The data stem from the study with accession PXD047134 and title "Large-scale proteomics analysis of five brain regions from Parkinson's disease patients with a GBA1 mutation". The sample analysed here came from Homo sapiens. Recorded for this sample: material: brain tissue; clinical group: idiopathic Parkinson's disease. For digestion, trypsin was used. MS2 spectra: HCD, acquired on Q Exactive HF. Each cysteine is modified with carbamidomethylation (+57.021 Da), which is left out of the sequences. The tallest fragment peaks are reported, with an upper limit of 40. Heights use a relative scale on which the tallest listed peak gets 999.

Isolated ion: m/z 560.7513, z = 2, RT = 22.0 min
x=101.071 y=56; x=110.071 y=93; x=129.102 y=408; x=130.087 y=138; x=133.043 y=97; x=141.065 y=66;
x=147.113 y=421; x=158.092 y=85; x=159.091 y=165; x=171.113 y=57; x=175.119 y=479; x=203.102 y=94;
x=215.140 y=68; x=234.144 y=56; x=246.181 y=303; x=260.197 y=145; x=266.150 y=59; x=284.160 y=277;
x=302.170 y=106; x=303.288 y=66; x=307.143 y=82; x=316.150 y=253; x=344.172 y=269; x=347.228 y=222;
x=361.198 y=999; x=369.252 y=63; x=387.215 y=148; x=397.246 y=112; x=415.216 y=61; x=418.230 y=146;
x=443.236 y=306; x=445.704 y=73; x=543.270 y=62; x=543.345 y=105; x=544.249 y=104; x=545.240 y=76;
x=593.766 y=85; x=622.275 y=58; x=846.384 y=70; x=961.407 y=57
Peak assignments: 147.113 [y1], 445.704 [y9^2+], 129.102 [y1-H2O], 130.087 [y1-NH3], 203.102 [a2]
Peptide matches:
1) TEPDGAGTMNK: low, 60%
2) something unlisted: low, 40%
Observed mass: 1119.488 Da